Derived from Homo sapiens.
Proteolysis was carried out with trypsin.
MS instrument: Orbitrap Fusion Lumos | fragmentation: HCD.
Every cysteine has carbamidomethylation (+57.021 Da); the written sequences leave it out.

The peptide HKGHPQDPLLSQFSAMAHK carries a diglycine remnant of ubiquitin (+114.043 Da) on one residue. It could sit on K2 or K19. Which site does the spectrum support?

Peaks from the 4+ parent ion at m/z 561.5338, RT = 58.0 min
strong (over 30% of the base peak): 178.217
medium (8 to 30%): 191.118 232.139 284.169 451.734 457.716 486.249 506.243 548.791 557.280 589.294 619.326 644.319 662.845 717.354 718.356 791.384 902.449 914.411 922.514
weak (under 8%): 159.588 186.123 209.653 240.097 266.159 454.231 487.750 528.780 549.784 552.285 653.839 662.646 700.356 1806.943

The assignment to K2 agrees with b10 2+ at 619.326, y6 at 644.319 and y7 at 791.384, while the assignment to K19 does not. The modification is assigned to K2: HK(+114.04)GHPQDPLLSQFSAMAHK.

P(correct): 99%
Ion assignments: 644.32 (y6); 718.36 (b12-NH3 2+); 619.33 (b10 2+); 791.38 (y7); 457.72 (b7 2+); 506.24 (b8 2+); 557.28 (y5); 284.17 (y2); 662.85 (b11 2+); 914.41 (b7); 486.25 (y4); 653.84 (b11-H2O 2+); 266.16 (y2-H2O); 454.23 (int(QDPL))